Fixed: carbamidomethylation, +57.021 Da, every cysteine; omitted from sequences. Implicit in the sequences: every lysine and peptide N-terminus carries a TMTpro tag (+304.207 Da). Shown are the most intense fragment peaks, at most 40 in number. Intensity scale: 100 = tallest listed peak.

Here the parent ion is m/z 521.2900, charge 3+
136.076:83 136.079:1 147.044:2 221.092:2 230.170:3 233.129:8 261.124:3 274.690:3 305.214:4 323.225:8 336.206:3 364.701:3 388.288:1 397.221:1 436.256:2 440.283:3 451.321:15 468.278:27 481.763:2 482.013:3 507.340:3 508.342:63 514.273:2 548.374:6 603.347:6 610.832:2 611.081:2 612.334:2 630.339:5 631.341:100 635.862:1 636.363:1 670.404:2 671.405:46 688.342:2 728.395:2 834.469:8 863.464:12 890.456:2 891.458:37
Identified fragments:
y1+: 451.321
y2+: 508.342
y3+: 671.405
y3++: 336.206
y4+: 834.469
b1+: 468.278
b2+: 631.341
b3+: 728.395
b4+: 891.458
a1+: 440.283
a2+: 603.347
a4+: 863.464
YG internal: 221.092
YP-CO internal: 233.129
YP internal: 261.124
immonium Y: 136.076
whole tag: 305.214
Putative peptide: YYPYYGK
Conf.: very strong
PTMs: only the fixed ones
Elemental formula: C65[13C]14H110N10[15N]4O18
Monoisotopic mass: 1560.8474 Da
Error: +0.5 ppm
Precursor neutral mass: 1560.848 Da
Order not fixed by the main ion series: none

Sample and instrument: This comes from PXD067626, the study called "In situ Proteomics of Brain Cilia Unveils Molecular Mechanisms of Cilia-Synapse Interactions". Source organism: Mus musculus. Sample details: extract: streptavidin-enriched biotinylated proteins; fraction: fraction 9. Digested with trypsin. Ions fragmented via HCD.